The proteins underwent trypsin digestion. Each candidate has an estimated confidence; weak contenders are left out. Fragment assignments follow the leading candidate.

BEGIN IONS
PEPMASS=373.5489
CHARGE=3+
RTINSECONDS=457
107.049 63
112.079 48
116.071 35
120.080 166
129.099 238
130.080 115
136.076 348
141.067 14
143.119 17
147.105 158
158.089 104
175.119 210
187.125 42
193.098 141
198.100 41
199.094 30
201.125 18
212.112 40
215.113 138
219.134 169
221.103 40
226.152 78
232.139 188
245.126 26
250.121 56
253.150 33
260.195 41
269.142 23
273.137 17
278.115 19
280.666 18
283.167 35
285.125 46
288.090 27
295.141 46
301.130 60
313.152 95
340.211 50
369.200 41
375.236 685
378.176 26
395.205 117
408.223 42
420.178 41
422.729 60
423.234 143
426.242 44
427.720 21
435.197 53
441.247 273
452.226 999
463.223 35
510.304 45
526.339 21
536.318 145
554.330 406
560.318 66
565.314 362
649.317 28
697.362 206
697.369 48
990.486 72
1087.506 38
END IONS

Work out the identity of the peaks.
Y immonium = 136.08, y1 = 175.12, y2-NH3 = 215.11, b2 = 226.15, y2 = 232.14, GYG internal = 278.12, PNT-H2O internal = 295.14, PNT internal = 313.15, y3-NH3 = 378.18, y3 = 395.21, b4-H2O = 423.23, y4-NH3 = 435.20, b4 = 441.25, y4 = 452.23, a5 = 526.34, b5-H2O = 536.32, b5 = 554.33, y5 = 565.31

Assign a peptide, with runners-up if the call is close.
KPNTLIGYGR
Estimated confidence: confident

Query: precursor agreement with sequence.
Error +0.4 ppm vs. calculated m/z 373.5487.

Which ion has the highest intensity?
At m/z 452.226: y4, corresponding to the last 4 residues (GYGR), charge 1+.

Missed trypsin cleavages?
None present.

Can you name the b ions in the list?
b2, b4 and b5.